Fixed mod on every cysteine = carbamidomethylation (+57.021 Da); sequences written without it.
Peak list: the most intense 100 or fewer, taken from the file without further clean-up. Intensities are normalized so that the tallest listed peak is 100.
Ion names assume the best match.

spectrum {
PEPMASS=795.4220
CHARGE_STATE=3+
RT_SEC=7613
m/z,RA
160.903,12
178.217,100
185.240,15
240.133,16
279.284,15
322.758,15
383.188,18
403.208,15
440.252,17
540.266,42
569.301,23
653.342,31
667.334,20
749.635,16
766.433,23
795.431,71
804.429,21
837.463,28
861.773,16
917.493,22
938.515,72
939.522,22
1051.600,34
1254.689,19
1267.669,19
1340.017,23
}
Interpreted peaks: b2-NH3 at 240.13; y3 at 403.21; y4 at 540.27; y5 at 653.34; b12^2 at 667.33; y6 at 766.43; b7 at 804.43; y7 at 837.46; b8 at 917.49; y8 at 938.52; y8 13C at 939.52; y9 at 1051.60; y11 at 1267.67
Sequence: KQIGYDVLAEDTITALLHNNR
Confidence: 99%
Other candidates: none
Modified residues: none; Elemental formula: C104H170N30O34; Calculated mass: 2383.2496 Da; Mass error: -2.3 ppm; Taxon: Homo sapiens; Peptide ends: one end was not made by the enzyme

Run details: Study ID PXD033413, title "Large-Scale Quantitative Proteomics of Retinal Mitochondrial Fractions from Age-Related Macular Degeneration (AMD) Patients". Derived from Homo sapiens. Sample details: material: retinal pigment epithelium, organelle-enriched fraction; clinical group: early AMD (Minnesota Grading System stage 2). Digestion of the proteins employed trypsin. These spectra were measured on Orbitrap Fusion Lumos.